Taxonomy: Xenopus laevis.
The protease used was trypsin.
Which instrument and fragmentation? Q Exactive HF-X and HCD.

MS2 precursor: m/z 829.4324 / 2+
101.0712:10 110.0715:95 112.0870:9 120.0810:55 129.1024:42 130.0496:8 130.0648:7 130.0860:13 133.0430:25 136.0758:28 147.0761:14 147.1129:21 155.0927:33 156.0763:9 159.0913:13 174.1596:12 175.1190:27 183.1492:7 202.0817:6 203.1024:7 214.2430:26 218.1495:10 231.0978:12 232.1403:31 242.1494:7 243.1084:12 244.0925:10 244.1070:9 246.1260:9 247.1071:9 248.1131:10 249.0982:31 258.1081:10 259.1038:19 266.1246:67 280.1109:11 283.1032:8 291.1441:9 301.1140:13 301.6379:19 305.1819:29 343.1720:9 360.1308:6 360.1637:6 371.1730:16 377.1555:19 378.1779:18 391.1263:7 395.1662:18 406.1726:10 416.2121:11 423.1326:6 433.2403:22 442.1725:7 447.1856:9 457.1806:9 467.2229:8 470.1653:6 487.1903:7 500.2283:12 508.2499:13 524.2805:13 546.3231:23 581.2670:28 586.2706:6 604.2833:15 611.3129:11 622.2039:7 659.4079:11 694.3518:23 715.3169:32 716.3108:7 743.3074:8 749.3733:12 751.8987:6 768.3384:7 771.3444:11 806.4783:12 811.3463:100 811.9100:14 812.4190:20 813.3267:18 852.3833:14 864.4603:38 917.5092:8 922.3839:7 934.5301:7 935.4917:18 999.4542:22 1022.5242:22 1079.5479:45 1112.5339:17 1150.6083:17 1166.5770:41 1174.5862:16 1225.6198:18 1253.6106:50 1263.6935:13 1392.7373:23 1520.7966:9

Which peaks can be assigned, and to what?
| m/z | ion |
|---|---|
| 101.0712 | imm(Q) |
| 110.0715 | imm(H) |
| 120.0810 | imm(F) |
| 129.1024 | y1-H2O |
| 130.0860 | y1-NH3 |
| 147.1129 | y1 |
| 218.1495 | y2 |
| 248.1131 | b2-H2O |
| 249.0982 | b2-NH3 |
| 266.1246 | b2 |
| 305.1819 | y3 |
| 377.1555 | b3-H2O |
| 395.1662 | b3 |
| 416.2121 | y4-NH3 |
| 433.2403 | y4 |
| 500.2283 | b8++ |
| 508.2499 | b4 |
| 546.3231 | y5 |
| 659.4079 | y6 |
| 751.8987 | y13-H2O++ |
| 806.4783 | y7 |
| 852.3833 | b7 |
| 917.5092 | y8-NH3 |
| 934.5301 | y8 |
| 999.4542 | b8 |
| 1112.5339 | b9 |
| 1150.6083 | y10 |
| 1225.6198 | b10 |
| 1263.6935 | y11 |
| 1392.7373 | y12 |
| 1520.7966 | y13 |

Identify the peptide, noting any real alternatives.
HQELSEQFLLQSAK (99%)

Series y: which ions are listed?
y1, y2, y3, y4, y5, y6, y7, y8, y10, y11, y12 and y13.

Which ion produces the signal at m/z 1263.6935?
The ion y11 accounts for m/z 1263.6935: the last 11 residues (LSEQFLLQSAK), charge 1+.

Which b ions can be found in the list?
b2, b3, b4, b7, b8, b9 and b10.

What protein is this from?
Albumin B (alb-b, P14872), residues 361 to 374 (other genes whose proteins hold it: 2).